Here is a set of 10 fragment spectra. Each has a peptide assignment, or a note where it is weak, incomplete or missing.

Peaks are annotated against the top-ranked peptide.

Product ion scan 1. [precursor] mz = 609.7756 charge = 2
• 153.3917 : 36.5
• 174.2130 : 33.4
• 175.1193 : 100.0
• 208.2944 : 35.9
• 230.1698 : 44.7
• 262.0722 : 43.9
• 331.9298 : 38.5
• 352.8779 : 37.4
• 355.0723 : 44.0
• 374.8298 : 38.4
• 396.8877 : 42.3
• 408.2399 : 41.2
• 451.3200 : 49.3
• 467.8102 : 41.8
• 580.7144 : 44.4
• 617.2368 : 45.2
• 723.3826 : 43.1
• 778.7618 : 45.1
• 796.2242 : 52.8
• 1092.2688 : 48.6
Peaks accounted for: none
Call: not identified

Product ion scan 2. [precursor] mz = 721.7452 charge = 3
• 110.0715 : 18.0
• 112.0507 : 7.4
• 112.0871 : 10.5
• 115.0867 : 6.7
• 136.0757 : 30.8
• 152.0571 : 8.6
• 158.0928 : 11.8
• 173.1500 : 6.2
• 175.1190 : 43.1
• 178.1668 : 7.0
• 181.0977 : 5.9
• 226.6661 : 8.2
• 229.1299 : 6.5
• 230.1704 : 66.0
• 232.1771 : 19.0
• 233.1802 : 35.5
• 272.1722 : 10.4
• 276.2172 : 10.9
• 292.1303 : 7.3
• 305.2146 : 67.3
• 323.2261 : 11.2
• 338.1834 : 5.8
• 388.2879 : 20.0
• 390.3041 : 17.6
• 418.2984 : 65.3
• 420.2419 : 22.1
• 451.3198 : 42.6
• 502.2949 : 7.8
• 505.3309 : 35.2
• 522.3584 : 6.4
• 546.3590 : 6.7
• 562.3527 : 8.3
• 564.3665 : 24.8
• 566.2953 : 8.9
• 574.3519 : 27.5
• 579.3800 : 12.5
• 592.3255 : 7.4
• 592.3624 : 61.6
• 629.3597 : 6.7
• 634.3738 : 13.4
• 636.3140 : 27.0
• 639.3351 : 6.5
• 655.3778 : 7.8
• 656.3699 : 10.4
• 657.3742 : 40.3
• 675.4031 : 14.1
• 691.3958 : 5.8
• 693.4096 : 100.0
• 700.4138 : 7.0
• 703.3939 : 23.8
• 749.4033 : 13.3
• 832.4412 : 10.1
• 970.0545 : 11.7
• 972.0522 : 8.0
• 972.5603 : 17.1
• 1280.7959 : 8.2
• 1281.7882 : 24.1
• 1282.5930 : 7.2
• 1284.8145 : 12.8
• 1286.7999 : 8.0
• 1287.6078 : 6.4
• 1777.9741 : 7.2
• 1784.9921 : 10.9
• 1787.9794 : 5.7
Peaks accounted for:
y(1) +K[TMTpro]	451.32
y(2) +Q	579.38
b(1) +[TMTpro]-D	420.24
b(3) +SE	636.31
b(4) +I	749.40
y(2)-NH3	562.35
b(5)-CH4SO	832.44
precursor-CH4SO(3+)	700.41
intact tag	305.21
Call: [TMTpro]-DSEIM[Oxidation]QQK[TMTpro]QK[TMTpro] - 75%

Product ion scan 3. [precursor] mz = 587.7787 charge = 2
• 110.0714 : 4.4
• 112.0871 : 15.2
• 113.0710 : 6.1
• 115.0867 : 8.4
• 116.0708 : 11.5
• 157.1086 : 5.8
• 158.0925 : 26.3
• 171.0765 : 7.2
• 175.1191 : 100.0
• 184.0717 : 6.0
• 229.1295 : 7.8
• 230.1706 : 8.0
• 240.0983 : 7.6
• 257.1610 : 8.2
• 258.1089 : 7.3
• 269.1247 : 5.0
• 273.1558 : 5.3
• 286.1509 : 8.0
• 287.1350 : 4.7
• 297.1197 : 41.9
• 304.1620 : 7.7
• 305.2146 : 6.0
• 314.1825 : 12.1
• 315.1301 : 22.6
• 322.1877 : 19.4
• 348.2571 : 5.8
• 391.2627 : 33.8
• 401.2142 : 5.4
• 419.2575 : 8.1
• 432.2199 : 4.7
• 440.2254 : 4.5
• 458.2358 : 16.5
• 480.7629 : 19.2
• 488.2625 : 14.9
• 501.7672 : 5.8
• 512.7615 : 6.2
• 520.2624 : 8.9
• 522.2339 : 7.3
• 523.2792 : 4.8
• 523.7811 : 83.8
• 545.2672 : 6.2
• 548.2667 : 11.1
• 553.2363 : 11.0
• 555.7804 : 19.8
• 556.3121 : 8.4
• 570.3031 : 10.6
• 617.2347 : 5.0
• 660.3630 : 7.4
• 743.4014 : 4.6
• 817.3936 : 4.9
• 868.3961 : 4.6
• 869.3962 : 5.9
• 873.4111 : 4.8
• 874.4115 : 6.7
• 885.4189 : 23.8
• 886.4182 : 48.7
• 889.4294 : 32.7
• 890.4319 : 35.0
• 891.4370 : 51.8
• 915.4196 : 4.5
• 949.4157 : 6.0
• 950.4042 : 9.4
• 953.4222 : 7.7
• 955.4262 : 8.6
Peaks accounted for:
y(1) +R	175.12
y(2) +E	304.16
y(4) +AM[Oxidation]	522.23
b(1) +[TMTpro]-N	419.26
y(1)-H2O	157.11
y(1)-NH3	158.09
y(2)-H2O	286.15
y(2)-NH3	287.14
y(4)-CH4SO	458.24
y(5)-CH4SO	545.27
b(4)-CH4SO	660.36
a(1)	391.26
precursor-CH4SO(2+)	555.78
immonium R-NH3	112.09
intact tag	305.21
Call: [TMTpro]-NM[Oxidation]SAM[Oxidation]ER - 65%

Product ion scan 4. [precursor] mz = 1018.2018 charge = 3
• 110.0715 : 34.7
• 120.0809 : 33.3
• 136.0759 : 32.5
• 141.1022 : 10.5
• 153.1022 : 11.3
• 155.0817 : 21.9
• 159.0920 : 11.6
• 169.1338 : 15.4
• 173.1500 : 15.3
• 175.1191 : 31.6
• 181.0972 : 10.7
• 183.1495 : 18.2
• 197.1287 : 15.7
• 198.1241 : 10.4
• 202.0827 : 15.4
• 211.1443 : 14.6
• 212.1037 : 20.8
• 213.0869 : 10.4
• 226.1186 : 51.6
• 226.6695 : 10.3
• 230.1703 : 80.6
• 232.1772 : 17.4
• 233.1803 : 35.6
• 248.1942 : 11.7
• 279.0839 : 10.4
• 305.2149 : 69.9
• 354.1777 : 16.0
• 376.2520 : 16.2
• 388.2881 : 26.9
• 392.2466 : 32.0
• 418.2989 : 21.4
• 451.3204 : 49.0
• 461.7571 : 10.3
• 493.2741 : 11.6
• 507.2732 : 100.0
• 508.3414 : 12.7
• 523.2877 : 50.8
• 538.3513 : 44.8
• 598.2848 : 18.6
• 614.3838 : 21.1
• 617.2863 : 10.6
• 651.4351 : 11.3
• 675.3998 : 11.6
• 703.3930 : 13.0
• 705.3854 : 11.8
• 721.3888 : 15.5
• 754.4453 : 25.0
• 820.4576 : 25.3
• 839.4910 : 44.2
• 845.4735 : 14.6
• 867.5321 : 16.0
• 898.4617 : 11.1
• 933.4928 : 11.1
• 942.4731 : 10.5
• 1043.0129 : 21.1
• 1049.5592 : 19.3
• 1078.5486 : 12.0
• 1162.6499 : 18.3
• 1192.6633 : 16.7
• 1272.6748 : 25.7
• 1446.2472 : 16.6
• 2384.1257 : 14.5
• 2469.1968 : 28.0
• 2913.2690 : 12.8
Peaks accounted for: none
Call: unassigned

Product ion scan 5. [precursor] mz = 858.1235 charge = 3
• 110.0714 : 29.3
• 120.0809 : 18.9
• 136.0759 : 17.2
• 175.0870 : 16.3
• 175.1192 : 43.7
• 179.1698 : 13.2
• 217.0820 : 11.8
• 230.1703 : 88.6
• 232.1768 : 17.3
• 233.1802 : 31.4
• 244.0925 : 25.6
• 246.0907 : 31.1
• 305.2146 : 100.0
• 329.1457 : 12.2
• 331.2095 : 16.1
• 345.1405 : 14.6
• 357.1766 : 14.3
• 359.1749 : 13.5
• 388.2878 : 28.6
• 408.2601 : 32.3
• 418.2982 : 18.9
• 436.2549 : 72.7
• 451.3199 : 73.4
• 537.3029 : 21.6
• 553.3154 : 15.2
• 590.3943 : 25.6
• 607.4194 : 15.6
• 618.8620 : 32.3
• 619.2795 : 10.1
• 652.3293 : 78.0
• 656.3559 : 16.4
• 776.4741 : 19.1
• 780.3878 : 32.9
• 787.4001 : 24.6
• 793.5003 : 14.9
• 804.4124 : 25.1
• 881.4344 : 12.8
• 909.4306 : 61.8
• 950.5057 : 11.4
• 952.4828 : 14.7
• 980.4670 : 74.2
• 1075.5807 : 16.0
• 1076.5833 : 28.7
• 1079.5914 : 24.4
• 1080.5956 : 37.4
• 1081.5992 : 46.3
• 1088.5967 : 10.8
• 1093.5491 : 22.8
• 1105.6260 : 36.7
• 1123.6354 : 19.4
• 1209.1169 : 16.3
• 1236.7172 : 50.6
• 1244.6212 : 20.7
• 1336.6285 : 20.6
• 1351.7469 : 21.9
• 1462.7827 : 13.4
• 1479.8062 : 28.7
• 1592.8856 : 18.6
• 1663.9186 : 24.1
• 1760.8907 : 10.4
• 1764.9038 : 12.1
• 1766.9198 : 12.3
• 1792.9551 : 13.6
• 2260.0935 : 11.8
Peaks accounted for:
y(1) +R	175.12
y(11)	1592.89
y(12) +A	1663.92
b(6)	909.43
b(7) +A	980.47
a(7)	952.48
intact tag	305.21
Call: [TMTpro]-QQCSSAAEDLQK[TMTpro]AQSTIR - 35%

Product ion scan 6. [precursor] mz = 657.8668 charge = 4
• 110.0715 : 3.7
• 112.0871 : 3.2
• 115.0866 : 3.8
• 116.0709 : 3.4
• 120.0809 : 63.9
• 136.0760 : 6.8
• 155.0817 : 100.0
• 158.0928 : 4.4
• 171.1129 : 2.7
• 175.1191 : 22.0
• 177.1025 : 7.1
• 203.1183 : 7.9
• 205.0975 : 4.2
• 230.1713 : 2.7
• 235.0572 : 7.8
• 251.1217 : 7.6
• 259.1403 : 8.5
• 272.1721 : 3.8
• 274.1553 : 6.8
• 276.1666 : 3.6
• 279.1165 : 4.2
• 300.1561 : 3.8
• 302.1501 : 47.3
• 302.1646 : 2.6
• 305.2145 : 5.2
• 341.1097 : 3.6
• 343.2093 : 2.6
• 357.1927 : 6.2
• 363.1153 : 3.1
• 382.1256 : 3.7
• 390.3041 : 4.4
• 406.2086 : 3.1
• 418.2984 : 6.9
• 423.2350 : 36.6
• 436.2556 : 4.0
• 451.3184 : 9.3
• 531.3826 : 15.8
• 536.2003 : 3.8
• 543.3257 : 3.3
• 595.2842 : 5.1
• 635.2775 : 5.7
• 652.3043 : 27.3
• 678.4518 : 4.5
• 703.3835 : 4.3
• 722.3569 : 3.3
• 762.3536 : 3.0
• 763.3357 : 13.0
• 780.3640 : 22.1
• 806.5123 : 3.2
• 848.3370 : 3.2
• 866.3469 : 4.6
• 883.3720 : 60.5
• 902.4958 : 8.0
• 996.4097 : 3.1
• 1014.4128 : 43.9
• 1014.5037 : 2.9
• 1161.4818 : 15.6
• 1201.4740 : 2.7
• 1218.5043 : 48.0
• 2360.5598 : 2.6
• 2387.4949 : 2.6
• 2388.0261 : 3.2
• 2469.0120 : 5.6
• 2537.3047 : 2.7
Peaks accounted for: none
Call: none found

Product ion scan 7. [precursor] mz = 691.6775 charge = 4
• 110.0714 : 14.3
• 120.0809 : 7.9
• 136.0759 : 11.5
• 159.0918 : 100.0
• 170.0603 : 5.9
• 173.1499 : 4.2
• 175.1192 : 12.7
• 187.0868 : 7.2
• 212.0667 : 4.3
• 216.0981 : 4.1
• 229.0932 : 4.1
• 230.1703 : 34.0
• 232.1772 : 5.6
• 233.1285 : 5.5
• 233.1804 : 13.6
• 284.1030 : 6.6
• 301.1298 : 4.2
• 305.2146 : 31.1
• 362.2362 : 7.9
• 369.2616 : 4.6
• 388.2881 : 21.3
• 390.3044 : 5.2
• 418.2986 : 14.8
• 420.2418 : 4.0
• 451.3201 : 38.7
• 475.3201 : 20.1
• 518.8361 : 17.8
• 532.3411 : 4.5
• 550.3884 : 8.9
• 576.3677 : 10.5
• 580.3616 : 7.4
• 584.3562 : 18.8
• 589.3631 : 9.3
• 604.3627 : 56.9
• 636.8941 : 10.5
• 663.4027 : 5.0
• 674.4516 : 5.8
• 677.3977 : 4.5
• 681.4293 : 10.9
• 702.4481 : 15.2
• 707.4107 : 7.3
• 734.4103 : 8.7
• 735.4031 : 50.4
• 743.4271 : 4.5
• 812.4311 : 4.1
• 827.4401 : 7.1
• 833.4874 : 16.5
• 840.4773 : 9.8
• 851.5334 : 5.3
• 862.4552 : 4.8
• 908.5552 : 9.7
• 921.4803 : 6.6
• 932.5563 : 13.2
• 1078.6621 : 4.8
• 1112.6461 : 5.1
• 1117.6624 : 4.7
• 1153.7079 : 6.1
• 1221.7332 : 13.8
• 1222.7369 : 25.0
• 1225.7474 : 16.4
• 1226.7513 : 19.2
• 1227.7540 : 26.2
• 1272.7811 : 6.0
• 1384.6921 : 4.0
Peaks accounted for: none
Call: none found

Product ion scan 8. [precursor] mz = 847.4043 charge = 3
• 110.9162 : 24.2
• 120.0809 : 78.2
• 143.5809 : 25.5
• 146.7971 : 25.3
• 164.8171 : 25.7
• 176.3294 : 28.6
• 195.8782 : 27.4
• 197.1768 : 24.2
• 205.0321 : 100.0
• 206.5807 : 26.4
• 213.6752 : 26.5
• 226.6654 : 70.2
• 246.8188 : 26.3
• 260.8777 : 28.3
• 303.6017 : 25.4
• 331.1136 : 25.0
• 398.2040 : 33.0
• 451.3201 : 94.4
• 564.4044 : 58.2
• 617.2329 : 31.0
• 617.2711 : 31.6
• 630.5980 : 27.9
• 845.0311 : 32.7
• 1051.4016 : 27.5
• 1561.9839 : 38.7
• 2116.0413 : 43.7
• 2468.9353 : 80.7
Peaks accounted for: none
Call: no confident match

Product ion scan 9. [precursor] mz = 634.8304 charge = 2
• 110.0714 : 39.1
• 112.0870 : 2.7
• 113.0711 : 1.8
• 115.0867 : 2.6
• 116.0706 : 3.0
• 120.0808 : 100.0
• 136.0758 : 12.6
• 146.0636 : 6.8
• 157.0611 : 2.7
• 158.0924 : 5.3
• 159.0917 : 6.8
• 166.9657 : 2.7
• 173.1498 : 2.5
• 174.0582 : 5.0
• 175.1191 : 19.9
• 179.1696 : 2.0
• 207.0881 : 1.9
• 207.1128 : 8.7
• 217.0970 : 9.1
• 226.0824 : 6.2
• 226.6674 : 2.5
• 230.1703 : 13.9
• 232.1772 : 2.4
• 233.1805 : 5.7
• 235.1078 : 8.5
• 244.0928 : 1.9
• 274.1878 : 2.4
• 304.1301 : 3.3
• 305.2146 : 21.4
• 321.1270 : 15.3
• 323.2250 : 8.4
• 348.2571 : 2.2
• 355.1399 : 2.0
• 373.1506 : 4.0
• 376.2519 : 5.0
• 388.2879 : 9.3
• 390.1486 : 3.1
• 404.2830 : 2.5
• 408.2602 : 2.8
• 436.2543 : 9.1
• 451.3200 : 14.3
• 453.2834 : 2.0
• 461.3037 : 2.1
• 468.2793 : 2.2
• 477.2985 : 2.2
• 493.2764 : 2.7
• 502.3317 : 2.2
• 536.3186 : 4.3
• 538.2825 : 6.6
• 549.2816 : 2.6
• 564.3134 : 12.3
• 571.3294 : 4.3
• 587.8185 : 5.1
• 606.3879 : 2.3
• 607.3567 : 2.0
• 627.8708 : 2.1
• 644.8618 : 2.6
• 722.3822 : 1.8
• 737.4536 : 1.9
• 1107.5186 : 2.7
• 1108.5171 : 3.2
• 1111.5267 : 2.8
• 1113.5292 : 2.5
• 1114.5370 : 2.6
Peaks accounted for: none
Call: unassigned

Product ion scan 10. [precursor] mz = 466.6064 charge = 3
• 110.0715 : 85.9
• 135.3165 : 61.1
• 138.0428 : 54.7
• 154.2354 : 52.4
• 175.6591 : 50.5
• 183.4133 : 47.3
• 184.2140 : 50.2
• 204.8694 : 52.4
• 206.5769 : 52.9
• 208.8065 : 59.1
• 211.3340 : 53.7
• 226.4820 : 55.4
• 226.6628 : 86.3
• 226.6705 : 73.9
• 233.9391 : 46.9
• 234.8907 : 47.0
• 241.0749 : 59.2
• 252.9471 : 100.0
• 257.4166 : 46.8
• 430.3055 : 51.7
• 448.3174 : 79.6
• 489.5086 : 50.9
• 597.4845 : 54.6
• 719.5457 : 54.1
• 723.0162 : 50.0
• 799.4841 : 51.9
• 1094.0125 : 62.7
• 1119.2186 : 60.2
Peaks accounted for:
b(5)	799.48
Call: [TMTpro]-RPGPSGPGGRR - 60%

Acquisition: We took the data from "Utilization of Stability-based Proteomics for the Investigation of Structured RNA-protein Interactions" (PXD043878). Material from Homo sapiens was analysed. Recorded for this sample: strain: LNCaP; material: nuclear lysate. The peptides result from digestion with trypsin. The peptide ions were fragmented by HCD; the mass spectrometer was Orbitrap Exploris 480.